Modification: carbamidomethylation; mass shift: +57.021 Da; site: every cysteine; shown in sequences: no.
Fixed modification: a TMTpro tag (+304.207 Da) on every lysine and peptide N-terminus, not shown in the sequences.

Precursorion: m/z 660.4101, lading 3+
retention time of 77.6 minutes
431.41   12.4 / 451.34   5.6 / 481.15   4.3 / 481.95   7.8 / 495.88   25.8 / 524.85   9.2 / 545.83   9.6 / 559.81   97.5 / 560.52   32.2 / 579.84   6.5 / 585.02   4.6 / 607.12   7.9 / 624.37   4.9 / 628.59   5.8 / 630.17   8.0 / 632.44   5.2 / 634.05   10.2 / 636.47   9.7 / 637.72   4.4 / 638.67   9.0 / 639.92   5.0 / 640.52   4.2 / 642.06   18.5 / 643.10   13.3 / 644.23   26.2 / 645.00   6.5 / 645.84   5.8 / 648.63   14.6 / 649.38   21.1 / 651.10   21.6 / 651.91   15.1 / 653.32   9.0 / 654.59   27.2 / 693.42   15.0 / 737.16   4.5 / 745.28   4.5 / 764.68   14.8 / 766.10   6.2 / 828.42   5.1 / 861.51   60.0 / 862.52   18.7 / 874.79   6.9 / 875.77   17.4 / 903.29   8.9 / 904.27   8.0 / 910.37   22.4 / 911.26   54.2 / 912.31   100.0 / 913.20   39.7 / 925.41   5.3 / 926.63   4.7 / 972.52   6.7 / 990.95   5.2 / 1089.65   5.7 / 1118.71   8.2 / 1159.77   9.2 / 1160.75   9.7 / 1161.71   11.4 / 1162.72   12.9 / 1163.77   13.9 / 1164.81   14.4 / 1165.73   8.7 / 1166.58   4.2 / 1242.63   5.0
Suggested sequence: KGPVQPAGGQK
Match probability: 99%
Mods: only the fixed ones | Chemical formula: C70[13C]21H154N18[15N]6O23 | Calculated monoisotopic mass: 1978.2145 Da | Matched intensity: 29% | Protein match: Tubulin polyglutamylase complex subunit 2 (TPGS2, Q68CL5) | Position in protein: 264-274
Assigned peaks: 451.34 [y1], 636.47 [y3], 693.42 [y4], 861.51 [y6], 431.41 [y6^2], 1242.63 [y10], 1118.71 [b5], 559.81 [b5^2], 644.23 [b7^2], 654.59 [precursor-H2O^3], 862.52 [y6+i]

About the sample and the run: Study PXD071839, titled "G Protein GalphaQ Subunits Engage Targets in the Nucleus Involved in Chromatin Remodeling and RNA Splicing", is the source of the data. Species: Homo sapiens. Conditions of this sample: strain: HEK293A; material: cells; extract: streptavidin pulldown of biotinylated proteins; multiplexed conditions: Galphaq(Q209L)-TurboID, Galphaq(wild type)-TurboID, TurboID-CaaX control. Protein cleavage by trypsin. Spectra were acquired by CID fragmentation; the instrument was Orbitrap Fusion. Expect fragment mass errors of up to 0.5 m/z.